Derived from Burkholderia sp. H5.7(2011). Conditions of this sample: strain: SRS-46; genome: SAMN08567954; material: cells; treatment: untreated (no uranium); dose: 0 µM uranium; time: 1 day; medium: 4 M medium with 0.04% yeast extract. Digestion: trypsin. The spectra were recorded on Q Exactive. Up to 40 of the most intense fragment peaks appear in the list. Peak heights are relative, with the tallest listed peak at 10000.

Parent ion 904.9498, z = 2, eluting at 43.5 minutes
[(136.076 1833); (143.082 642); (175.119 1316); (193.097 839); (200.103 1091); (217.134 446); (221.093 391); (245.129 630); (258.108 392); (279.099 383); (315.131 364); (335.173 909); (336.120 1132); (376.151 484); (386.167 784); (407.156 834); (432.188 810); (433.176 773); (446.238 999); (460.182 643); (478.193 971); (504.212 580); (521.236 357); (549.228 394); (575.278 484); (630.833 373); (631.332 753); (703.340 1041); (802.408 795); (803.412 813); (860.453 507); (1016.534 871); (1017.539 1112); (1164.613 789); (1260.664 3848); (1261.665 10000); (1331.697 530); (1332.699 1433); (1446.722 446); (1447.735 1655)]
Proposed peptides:
#1 AAGYDAPFLTVQEGVDR	99%
Mods: none
Mass error: +6.1 ppm
Intensity explained: 48%
Residues whose order the peaks leave open: P7-F8, L9-T10, G14-D16
What each peak is:
136.076  immonium Y
143.082  b(2)
175.119  y(1)
200.103  b(3)
315.131  int QEG
336.120  int GYD
407.156  int AGYD
446.238  y(4)
460.182  b(5)-H2O
478.193  b(5)
521.236  a(6)
549.228  b(6)
575.278  y(5)
630.833  y(11)²⁺
703.340  y(6)
802.408  y(7)
803.412  y(7) 13C
1016.534  y(9)
1017.539  y(9) 13C
1260.664  y(11)
1331.697  y(12)
1446.722  y(13)